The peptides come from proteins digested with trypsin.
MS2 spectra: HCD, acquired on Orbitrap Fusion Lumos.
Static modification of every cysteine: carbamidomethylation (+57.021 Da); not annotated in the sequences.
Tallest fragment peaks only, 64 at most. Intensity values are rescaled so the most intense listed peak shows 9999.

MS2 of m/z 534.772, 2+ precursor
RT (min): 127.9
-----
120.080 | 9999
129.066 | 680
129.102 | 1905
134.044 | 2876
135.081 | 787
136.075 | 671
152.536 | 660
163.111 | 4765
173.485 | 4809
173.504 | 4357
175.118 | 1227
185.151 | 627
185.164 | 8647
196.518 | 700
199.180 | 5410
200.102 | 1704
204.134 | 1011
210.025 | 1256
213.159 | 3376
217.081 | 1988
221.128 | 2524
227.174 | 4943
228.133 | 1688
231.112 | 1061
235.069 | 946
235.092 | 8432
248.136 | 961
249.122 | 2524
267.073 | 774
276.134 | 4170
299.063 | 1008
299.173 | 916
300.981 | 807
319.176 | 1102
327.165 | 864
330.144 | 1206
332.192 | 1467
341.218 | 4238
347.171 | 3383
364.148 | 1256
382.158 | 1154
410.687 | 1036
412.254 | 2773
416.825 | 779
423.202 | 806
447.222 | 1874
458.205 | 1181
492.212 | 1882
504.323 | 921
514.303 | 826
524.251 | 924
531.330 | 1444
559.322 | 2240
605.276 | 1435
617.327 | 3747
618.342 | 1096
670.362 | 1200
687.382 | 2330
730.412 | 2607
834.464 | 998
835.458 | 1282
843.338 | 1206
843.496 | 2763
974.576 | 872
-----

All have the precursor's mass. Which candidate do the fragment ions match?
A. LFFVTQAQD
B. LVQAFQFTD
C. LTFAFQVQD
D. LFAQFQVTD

LVQAFQFTD (B). For the b and y ions, the match counts are 1 for A, 8 for B, 1 for C and 4 for D.

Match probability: 99%
Marked peaks: imm(F) at 120.080 | a2 at 185.164 | y2 at 235.092 | b3 at 341.218 | QAF internal at 347.171 | b2 at 213.159 | y1 at 134.044 | b4 at 412.254 | b6 at 687.382 | b5 at 559.322 | y2-H2O at 217.081 | y4-H2O at 492.212 | a5 at 531.330 | y3-H2O at 364.148 | y3 at 382.158 | FQFT internal at 524.251 | VQA internal at 299.173 | FQF internal at 423.202